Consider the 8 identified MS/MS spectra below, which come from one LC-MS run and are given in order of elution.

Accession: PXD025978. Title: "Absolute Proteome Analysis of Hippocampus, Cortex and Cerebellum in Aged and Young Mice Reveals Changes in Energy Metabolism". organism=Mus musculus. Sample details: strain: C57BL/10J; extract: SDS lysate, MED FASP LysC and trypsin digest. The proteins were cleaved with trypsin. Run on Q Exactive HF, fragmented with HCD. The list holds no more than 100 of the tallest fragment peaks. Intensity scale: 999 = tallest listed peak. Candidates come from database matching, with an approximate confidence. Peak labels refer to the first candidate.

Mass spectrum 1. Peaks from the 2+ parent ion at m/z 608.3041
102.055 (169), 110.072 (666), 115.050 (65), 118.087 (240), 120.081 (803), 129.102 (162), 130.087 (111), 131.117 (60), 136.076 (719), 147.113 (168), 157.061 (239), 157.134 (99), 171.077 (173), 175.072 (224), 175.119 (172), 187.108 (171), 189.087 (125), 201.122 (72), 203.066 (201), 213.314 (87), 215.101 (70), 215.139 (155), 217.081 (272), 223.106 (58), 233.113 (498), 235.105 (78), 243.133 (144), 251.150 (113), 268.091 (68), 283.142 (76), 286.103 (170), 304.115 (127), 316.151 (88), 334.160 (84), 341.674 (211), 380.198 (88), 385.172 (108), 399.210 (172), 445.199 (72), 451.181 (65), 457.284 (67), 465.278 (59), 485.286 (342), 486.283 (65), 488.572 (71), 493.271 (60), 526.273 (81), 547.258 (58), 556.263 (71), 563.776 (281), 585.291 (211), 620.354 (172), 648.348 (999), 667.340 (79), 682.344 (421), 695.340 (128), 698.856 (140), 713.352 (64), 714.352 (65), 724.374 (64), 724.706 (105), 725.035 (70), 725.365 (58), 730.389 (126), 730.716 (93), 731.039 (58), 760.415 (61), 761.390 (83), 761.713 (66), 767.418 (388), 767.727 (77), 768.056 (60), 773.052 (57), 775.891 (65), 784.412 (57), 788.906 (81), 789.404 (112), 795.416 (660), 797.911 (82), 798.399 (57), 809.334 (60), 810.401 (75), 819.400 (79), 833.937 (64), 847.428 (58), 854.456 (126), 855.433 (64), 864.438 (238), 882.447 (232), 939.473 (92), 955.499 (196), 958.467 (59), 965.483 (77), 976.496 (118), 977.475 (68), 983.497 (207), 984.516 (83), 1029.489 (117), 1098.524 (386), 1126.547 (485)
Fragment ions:
mz,ion
118.087,y1 +V
233.113,y2 +D
334.160,y3 +T
485.286,b4
648.348,b5 +Y
795.416,b6 +F
882.447,b7 +S
983.497,b8 +T
1098.524,b9 +D
215.101,y2-H2O
316.151,y3-H2O
864.438,b7-H2O
965.483,b8-H2O
620.354,a5
767.418,a6
854.456,a7
955.499,a8
286.103,int STD-H2O
304.115,int STD
451.181,int FSTD
120.081,imm. F
136.076,imm. Y
Top hit: RNTLYFSTDV
Est. probability: 99%
Mass error: +0.4 ppm
Measured neutral mass: 1214.594 Da
Residues the ladder does not order: R1-L4

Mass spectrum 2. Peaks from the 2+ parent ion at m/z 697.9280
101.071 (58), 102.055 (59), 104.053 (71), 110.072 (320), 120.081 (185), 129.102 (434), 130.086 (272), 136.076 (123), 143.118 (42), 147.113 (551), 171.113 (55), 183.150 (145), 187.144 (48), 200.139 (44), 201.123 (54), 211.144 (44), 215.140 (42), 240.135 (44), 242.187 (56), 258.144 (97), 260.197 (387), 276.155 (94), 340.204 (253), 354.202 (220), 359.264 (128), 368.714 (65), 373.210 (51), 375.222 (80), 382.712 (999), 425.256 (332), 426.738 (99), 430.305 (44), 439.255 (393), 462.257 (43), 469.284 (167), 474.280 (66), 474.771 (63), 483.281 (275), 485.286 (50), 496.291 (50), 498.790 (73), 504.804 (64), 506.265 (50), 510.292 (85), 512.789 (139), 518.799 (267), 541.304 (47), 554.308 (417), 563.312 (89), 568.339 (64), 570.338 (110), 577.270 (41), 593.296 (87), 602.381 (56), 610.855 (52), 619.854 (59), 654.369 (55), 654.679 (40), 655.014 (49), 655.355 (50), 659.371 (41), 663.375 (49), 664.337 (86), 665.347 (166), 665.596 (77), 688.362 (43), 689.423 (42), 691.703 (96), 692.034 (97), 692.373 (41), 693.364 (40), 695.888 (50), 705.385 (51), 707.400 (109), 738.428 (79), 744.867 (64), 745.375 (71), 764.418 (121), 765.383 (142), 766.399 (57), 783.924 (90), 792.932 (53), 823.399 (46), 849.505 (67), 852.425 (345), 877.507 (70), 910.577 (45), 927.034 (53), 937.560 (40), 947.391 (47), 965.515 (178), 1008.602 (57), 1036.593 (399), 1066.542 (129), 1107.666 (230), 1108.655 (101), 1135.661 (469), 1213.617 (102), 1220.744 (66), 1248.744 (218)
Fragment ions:
mz,ion
147.113,y1 +K
260.197,y2 +L
359.264,y3 +V
430.305,y4 +A
910.577,y9
485.286,b5
738.428,b8 +GPV
426.738,b9++ +N
483.281,b10++ +L
1036.593,b11 +A
518.799,b11++
1135.661,b12 +V
568.339,b12++
1248.744,b13 +L
129.102,y1-H2O
130.086,y1-NH3
242.187,y2-H2O
474.280,b10-H2O++
474.771,b10-NH3++
510.292,b11-NH3++
1008.602,a11
1107.666,a12
1220.744,a13
689.423,precursor-NH3++
Top hit: GSALRGPVNLAVLK
Est. probability: 99%
Mass error: +0.7 ppm
Measured neutral mass: 1393.841 Da
Residues the ladder does not order: G1-R5, G6-V8
Another precursor seems to contribute: VRVNTHGIFTISTASMVEK, charge 3, m/z 697.38; its peaks: y2 276.155, y3 375.222, y4 506.265, b5 570.338, y5 593.296, y6 664.337, b6 707.400, b7 764.418, y7 765.383, b8 877.507, y10 1066.542, y11 1213.617

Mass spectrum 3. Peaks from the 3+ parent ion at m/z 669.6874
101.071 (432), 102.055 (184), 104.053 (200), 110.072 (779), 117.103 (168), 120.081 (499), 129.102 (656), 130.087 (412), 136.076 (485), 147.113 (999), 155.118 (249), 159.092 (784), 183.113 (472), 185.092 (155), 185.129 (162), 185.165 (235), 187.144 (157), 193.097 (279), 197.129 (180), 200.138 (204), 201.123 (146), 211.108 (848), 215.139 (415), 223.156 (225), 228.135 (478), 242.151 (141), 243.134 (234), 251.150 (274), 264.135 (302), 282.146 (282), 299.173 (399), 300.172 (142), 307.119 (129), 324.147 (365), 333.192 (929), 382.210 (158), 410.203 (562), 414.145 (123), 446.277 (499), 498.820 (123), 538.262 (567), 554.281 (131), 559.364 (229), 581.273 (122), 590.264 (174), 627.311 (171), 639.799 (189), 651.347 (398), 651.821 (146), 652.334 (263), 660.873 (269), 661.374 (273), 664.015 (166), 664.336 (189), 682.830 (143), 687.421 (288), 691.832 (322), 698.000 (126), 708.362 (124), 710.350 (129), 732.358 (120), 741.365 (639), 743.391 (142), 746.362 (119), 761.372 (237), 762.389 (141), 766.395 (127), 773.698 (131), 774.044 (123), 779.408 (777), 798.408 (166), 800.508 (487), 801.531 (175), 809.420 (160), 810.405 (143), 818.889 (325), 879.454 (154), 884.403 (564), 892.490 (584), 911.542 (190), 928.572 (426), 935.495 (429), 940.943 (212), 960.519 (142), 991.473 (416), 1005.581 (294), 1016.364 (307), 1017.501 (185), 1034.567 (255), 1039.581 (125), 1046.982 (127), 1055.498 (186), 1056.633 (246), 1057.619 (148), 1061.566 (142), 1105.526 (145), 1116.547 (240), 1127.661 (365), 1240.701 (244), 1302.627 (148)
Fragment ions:
mz,ion
147.113,y1 +K
960.519,y8
1061.566,y9 +T
935.495,y16++
251.150,b2 +HL
809.420,b7
766.395,b13++
129.102,y1-H2O
130.087,y1-NH3
223.156,a2
664.015,precursor-NH3+++
101.071,imm. Q
102.055,imm. E
110.072,imm. H
Top hit: HLTESLQHTLEELSIEK
Est. probability: 90%
Mass error: +4.1 ppm
Measured neutral mass: 2006.040 Da
Residues the ladder does not order: T3-Q7, L10-L13, S14-E16

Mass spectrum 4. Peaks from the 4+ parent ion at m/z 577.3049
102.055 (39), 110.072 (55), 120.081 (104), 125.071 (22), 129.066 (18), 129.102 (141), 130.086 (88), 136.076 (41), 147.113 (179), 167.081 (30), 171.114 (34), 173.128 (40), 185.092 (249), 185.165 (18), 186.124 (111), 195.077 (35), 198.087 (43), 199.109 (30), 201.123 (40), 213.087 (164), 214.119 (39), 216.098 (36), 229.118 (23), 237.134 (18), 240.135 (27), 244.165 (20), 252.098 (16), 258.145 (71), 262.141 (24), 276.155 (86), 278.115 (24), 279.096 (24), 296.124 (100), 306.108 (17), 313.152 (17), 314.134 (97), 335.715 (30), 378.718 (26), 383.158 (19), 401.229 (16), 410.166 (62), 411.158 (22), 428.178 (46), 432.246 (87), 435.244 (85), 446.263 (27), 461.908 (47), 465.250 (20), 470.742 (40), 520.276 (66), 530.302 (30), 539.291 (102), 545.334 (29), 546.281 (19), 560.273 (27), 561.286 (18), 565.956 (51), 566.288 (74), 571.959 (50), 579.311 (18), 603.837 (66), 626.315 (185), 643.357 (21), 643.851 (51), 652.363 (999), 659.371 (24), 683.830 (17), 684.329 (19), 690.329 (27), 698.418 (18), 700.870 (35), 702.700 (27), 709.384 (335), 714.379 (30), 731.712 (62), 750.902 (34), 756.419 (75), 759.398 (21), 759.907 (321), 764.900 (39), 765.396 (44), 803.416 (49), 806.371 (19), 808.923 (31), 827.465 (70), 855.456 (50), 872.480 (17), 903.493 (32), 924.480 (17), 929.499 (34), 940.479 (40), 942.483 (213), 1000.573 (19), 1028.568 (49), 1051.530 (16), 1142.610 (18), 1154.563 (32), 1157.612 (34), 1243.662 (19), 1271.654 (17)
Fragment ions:
mz,ion
147.113,y1 +K
262.141,y2 +D
446.263,y4 +IA
561.286,y5 +D
690.329,y6 +E
803.416,y7 +L
940.479,y8 +H
470.742,y8++
520.276,y9++ +V
1154.563,y10 +D
626.315,y11++ +P
683.830,y12++ +D
702.700,y18+++
731.712,y19+++ +S
201.123,b2 +IS
698.418,b6
827.465,b7 +E
129.102,y1-H2O
130.086,y1-NH3
173.128,a2
102.055,imm. E
110.072,imm. H
684.329,y12++ 13C
Top hit: ISLREVELDPDVHLEDIADK
Est. probability: 99%
Mass error: +4.5 ppm
Measured neutral mass: 2305.190 Da
Residues the ladder does not order: L3-V6, I17-A18
Another precursor seems to contribute: DPTNPFRFPNIGVEK, charge 3, m/z 577.64; its peaks: b2 213.087, y2 276.155, b3 314.134, b4 428.178, y4 432.246, y5 545.334, y6 659.371, y8 903.493

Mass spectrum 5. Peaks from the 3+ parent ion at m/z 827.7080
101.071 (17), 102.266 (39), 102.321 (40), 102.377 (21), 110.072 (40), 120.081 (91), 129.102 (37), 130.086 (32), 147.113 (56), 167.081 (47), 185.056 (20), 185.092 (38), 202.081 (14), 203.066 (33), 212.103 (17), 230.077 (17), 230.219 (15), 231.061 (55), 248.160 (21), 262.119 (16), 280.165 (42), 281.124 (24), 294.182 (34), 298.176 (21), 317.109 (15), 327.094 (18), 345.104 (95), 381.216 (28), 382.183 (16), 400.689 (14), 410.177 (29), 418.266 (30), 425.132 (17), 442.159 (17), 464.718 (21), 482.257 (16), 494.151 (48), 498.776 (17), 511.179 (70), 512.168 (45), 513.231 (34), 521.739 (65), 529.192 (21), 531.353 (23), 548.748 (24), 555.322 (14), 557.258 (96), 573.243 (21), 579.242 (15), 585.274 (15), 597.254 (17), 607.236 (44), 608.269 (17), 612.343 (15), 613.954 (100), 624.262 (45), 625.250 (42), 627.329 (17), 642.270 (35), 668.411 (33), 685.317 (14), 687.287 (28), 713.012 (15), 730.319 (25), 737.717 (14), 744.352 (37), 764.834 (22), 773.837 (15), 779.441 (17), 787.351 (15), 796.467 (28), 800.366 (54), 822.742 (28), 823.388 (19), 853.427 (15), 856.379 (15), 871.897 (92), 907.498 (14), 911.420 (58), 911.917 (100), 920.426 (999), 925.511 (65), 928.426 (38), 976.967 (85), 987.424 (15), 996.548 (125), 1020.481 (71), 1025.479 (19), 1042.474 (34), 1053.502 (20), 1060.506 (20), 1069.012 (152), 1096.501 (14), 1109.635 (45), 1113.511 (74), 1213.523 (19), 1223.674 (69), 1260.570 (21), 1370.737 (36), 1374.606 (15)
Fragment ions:
mz,ion
147.113,y1 +K
294.182,y2 +F
381.216,y3 +S
482.257,y4 +T
585.274,y5 +C
787.351,y7 +AM
987.424,y9 +AE
1213.523,y11 +PE
685.317,y12++ +R
871.897,y15++ +PFE
920.426,y16++ +P
976.967,y17++ +L
1020.481,y18++ +S
1069.012,y19++ +P
713.012,y19+++
231.061,b2 +DD
345.104,b3 +N
442.159,b4 +P
529.192,b5 +S
642.270,b6 +L
129.102,y1-H2O
130.086,y1-NH3
911.420,y16-H2O++
911.917,y16-NH3++
1060.506,y19-NH3++
327.094,b3-H2O
425.132,b4-NH3
511.179,b5-H2O
512.168,b5-NH3
624.262,b6-H2O
625.250,b6-NH3
203.066,a2
317.109,a3
167.081,int PS-H2O
185.092,int PS
212.103,int NP
230.077,int DN
280.165,int PSL-H2O
298.176,int PSL
627.329,int PPFER
120.081,imm. F
Top hit: DDNPSLPPFERPEAEAMCTSFK
Est. probability: 99%
Mass error: +1.4 ppm
Measured neutral mass: 2480.102 Da
Residues the ladder does not order: P8-E10, P12-E13, A14-E15, A16-M17
Another precursor seems to contribute: SNAHYNLQNAFNLAEQHLGLTK, charge 3, m/z 828.42; its peaks: b2 202.081, y2 248.160, b4 410.177, y4 418.266, y5 531.353, b5 573.243, y6 668.411, b6 687.287, y7 796.467, b7 800.366, y8 925.511, b8 928.426, y9 996.548, b9 1042.474, y10 1109.635, b10 1113.511, y11 1223.674, b11 1260.570, y12 1370.737

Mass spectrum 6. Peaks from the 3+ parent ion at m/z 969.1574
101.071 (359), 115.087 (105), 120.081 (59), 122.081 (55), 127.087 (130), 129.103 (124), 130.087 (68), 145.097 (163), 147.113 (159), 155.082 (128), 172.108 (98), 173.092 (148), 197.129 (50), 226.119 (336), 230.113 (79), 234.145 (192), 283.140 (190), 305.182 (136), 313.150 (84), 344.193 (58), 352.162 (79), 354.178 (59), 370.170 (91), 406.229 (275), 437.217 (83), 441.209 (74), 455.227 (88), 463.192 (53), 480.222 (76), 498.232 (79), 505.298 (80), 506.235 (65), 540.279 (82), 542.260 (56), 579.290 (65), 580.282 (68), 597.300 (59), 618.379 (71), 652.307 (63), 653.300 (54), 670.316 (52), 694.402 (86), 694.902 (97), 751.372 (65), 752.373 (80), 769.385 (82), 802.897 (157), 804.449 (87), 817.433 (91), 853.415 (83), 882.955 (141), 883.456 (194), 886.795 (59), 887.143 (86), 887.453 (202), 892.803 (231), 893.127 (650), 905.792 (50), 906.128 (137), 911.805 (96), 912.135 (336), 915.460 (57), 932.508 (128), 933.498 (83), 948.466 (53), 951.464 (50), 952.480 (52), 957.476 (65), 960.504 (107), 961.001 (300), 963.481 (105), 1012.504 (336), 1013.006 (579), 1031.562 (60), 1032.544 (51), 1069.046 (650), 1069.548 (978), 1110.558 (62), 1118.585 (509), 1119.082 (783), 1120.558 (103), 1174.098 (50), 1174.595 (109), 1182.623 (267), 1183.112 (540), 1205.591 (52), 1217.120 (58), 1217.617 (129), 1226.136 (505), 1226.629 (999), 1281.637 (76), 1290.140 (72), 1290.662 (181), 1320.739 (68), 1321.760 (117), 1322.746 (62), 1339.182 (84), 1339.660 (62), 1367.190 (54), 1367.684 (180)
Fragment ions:
mz,ion
147.113,y1 +K
234.145,y2 +S
305.182,y3 +A
406.229,y4 +T
505.298,y5 +V
618.379,y6 +L
804.449,y8 +GE
932.508,y9 +Q
694.402,y13++
817.433,y15++ +MD
882.955,y16++ +M
961.001,y18++ +GV
1012.504,y19++ +C
1069.046,y20++ +L
1118.585,y21++ +V
1226.136,y23++ +SQ
1367.190,y26++ +GPQ
173.092,b2 +TA
230.113,b3 +G
455.227,b5 +PQ
542.260,b6 +S
670.316,b7 +Q
769.385,b8 +V
129.103,y1-H2O
130.087,y1-NH3
952.480,y18-NH3++
1174.098,y22-NH3++
1217.120,y23-H2O++
1217.617,y23-NH3++
1281.637,y24-NH3++
155.082,b2-H2O
437.217,b5-H2O
652.307,b7-H2O
751.372,b8-H2O
145.097,a2
963.481,precursor-NH3+++
226.119,int AGP
283.140,int GPQ
313.150,int PQS
354.178,int AGPQ
370.170,int GPQS
441.209,int PQSQ
540.279,int PQSQV
101.071,imm. Q
694.902,y13++ 13C
883.456,y16++ 13C
1013.006,y19++ 13C
1069.548,y20++ 13C
1119.082,y21++ 13C
1174.595,y22-NH3++ 13C
1226.629,y23++ 13C
Top hit: TAGPQSQVLCGVMMDRSLVQGELVTASK
Est. probability: 99%
Mass error: -0.1 ppm
Measured neutral mass: 2904.450 Da
Residues the ladder does not order: T1-A2, P4-Q5, G11-V12, M14-D15, R16-V19, G21-E22

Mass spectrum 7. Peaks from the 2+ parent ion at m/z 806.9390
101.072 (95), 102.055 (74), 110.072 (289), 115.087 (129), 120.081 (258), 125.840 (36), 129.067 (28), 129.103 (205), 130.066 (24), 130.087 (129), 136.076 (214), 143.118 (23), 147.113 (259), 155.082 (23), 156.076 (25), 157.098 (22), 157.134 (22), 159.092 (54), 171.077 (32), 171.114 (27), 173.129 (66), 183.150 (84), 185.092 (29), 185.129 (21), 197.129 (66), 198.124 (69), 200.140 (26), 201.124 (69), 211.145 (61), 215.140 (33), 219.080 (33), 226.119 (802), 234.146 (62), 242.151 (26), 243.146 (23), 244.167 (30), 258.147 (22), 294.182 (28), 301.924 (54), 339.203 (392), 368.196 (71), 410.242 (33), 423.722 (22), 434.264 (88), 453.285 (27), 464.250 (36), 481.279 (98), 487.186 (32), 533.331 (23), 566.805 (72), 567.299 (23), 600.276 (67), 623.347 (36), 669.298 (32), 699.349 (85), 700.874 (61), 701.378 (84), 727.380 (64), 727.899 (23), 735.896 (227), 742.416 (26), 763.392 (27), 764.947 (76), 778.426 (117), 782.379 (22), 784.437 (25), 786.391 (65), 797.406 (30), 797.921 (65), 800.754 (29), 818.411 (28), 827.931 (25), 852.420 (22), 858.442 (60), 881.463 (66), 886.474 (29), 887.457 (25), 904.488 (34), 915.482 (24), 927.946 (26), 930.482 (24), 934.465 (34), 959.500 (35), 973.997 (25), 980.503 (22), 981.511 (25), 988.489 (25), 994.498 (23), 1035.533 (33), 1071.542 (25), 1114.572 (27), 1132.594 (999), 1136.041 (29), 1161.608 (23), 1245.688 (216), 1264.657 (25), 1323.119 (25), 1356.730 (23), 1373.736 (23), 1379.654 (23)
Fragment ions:
mz,ion
147.113,y1 +K
234.146,y2 +S
434.264,y4 +SL
533.331,y5 +V
904.488,y8 +EEL
1035.533,y9 +M
1132.594,y10 +P
566.805,y10++
1245.688,y11 +L
623.347,y11++
1373.736,y12 +Q
735.896,y13++ +P
368.196,b4
481.279,b5 +L
129.103,y1-H2O
130.087,y1-NH3
886.474,y8-H2O
887.457,y8-NH3
1114.572,y10-H2O
1356.730,y12-NH3
727.380,y13-NH3++
464.250,b5-NH3
1161.608,b11-H2O
115.087,a2
453.285,a5
797.921,precursor-H2O++
339.203,int PQL
410.242,int APQL
487.186,int PMEE
567.299,int PQLPM
600.276,int PMEEL
101.072,imm. Q
102.055,imm. E
Top hit: AAPQLPMEELVSLSK
Est. probability: 99%
Mass error: +5.7 ppm
Measured neutral mass: 1611.863 Da
Residues the ladder does not order: E8-L10, S12-L13

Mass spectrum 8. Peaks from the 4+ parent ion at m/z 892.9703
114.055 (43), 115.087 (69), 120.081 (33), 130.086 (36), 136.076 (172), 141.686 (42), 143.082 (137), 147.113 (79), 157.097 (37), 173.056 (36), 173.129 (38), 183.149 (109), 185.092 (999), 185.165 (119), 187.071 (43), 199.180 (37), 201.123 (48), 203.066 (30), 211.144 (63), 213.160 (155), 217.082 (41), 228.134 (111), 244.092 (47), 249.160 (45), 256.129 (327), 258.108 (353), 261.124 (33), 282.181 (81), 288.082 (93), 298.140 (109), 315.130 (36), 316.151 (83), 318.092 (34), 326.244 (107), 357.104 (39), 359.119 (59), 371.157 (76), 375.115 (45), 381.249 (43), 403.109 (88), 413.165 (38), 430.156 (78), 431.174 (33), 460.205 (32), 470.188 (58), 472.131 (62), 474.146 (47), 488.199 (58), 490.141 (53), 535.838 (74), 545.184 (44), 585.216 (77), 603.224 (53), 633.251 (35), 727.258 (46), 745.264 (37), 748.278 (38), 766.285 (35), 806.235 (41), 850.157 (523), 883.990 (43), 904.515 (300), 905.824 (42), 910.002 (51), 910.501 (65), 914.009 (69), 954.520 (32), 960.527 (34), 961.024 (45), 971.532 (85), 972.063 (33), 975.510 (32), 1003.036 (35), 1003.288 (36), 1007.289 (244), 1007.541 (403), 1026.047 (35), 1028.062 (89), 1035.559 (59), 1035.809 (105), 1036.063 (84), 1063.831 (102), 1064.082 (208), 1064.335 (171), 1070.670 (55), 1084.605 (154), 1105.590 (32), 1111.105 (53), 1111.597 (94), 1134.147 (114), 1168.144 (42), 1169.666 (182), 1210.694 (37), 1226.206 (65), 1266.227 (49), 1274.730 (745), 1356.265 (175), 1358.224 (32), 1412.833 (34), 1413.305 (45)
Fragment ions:
mz,ion
147.113,y1 +K
1070.670,y9
535.838,y9++
914.009,y15++
971.532,y16++ +D
1028.062,y17++ +I
1084.605,y18++ +L
1134.147,y19++ +V
1169.666,y20++ +A
1226.206,y21++ +I
1274.730,y22++ +P
850.157,y22+++
1356.265,y23++ +Y
904.515,y23+++
114.055,b1 +[+42.0106]-A
185.092,b2 +A
256.129,b3 +A
371.157,b4 +D
745.264,b8
130.086,y1-NH3
1266.227,y22-NH3++
727.258,b8-H2O
157.097,a2
228.134,a3
115.087,int AA-CO
143.082,int AA
173.056,int DG
173.129,int SL-CO
183.149,int PI-CO
185.165,int VL-CO
187.071,int AD
201.123,int SL
203.066,int DS
211.144,int PI
213.160,int VL
244.092,int NE
258.108,int AAD
261.124,int YP
282.181,int PIA
288.082,int DGD
298.140,int DSL-H2O
315.130,int AADG
316.151,int DSL
318.092,int DDS
326.244,int VLI
359.119,int NED
375.115,int GDDS
381.249,int PIAV
403.109,int DGDD
136.076,imm. Y
Top hit: [+42.0106]-AAADGDDSLYPIAVLIDELRNEDVQLRLNSIK
Est. probability: 99%
Mass error: +2.8 ppm
Measured neutral mass: 3567.852 Da
Residues the ladder does not order: G5-S8, E18-D23, V24-I31